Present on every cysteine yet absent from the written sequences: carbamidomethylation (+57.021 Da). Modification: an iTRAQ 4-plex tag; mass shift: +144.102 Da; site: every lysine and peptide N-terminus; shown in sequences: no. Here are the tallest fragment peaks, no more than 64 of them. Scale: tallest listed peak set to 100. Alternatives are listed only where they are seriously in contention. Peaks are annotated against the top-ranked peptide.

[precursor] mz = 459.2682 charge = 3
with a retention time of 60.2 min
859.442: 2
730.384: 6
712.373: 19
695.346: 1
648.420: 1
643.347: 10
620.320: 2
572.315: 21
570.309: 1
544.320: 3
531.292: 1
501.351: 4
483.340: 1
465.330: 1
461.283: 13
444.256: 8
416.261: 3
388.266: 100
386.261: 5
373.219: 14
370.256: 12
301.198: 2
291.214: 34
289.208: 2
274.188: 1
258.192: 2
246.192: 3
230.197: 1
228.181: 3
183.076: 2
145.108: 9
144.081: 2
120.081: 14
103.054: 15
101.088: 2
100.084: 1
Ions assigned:
y4 416.261
b4 620.320
cleaved tag 145.108
Peptide candidates:
  TLM(ox)NLGGLAVAR 60%
Precursor neutral mass: 1374.783 Da

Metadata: Source species: Homo sapiens. Conditions of this sample: material: brain vessel tissue; groups in itraq mix: control and three intracranial aneurysm subgroups (pooled). The protein sample was treated with trypsin for digestion. Which instrument and fragmentation? LTQ Orbitrap and HCD.